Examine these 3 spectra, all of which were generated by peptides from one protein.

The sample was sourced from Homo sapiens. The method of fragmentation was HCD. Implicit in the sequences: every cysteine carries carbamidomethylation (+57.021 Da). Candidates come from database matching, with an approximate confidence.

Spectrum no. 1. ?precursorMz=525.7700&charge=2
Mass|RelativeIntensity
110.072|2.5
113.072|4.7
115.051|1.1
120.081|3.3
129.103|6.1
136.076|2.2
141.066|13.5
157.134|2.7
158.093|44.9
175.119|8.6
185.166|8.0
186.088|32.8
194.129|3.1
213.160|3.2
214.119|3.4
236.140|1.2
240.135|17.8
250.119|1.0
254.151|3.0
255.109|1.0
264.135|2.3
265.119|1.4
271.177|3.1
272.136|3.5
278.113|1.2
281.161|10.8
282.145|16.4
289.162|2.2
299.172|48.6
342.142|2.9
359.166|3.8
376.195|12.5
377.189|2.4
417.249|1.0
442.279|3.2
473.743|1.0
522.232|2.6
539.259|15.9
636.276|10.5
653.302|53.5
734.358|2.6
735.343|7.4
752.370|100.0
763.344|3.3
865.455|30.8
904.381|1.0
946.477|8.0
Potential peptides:
- NAIVNYSNR: 0.99
Annotation:
136.08 immonium Y
158.09 a2
175.12 y1
185.17 int. IV-28
186.09 b2
213.16 int. IV
214.12 int. VN
250.12 int. NY-28
271.18 a3
272.14 y2-17
278.11 int. NY
281.16 b3-18
282.15 b3-17
289.16 y2
299.17 b3
359.17 y3-17
376.20 y3
522.23 y4-17
539.26 y4
636.28 y5-17
653.30 y5
734.36 y6-18
735.34 y6-17
752.37 y6
865.46 y7

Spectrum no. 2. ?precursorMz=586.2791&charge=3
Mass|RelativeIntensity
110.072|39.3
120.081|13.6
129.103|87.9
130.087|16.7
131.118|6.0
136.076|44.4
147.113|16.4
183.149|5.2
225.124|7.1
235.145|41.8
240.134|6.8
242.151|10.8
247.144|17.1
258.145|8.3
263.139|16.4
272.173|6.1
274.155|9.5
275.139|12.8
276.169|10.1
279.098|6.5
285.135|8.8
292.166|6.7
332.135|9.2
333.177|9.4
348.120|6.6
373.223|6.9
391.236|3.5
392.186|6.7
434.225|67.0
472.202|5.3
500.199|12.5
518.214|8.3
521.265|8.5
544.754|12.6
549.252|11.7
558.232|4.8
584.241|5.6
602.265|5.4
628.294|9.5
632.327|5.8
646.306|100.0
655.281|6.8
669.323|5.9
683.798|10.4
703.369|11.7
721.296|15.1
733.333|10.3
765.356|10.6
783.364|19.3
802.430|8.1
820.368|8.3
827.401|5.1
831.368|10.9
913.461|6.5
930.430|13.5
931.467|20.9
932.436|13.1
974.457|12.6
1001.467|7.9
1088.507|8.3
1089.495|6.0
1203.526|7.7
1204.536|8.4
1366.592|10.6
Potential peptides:
- KYVYDSAFHPDTGEK: 0.99
Annotation:
110.07 immonium H
120.08 immonium F
129.10 y1-18
130.09 y1-17
136.08 immonium Y
147.11 y1
235.15 int. YV-28
258.15 y2-18
263.14 int. YV
274.16 b2-18
275.14 b2-17
279.10 int. YD
285.14 int. FH
292.17 b2
333.18 y3
373.22 b3-18
391.24 b3
392.19 y7^2+
434.23 y4
500.20 int. PDTGE
544.75 y10^2+
549.25 y5
602.27 y11^2+
628.29 y6-18
646.31 y6
669.32 b5
683.80 y12^2+
733.33 y13^2+
765.36 y7-18
783.36 y7
827.40 b7
930.43 y8
974.46 b8
1001.47 y9
1088.51 y10
1203.53 y11
1204.54 y11 M+1
1366.59 y12

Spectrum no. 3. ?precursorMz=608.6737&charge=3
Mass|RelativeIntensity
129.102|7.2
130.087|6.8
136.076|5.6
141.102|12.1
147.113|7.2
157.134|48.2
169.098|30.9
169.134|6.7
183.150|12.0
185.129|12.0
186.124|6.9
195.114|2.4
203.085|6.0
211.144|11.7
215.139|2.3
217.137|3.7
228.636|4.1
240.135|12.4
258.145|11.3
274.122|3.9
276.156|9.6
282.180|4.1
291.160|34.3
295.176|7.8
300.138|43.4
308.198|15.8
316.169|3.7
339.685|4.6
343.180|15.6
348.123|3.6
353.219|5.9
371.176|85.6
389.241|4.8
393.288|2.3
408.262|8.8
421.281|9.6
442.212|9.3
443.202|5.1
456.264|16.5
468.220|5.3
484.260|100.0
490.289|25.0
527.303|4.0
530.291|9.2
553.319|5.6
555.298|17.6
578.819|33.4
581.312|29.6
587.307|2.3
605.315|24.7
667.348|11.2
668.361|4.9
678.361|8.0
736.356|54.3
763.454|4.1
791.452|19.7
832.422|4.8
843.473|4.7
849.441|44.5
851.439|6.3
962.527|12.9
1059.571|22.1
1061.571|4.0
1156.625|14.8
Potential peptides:
- AIPAMAIPPLIMDTLEK: 0.99
Annotation:
129.10 y1-18
130.09 y1-17
141.10 int. PA-28
147.11 y1
157.13 a2
169.10 int. PA
183.15 int. IP-28
185.13 b2
195.11 int. PP
203.09 int. AM
211.14 int. IP
215.14 int. TL
258.15 y2-18
274.12 int. AMA
276.16 y2
282.18 b3
300.14 int. PAM
308.20 int. IPP
316.17 int. MAI
348.12 int. MDT
353.22 b4
371.18 int. PAMA
389.24 y3
421.28 int. IPPL
456.26 a5
484.26 b5
490.29 y4
527.30 a6
530.29 y9^2+
555.30 b6
578.82 y10^2+
581.31 int. PAMAIP
587.31 y5-18
605.32 y5
667.35 int. PPLIMD
736.36 y6
849.44 y7
962.53 y8
1059.57 y9
1156.63 y10

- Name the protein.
  Sideroflexin-3 (SFXN3, Q9BWM7).

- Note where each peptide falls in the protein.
  KYVYDSAFHPDTGEK (71-85), NAIVNYSNR (127-135), AIPAMAIPPLIMDTLEK (236-252).

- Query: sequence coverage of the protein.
  41 out of 321 residues (13%).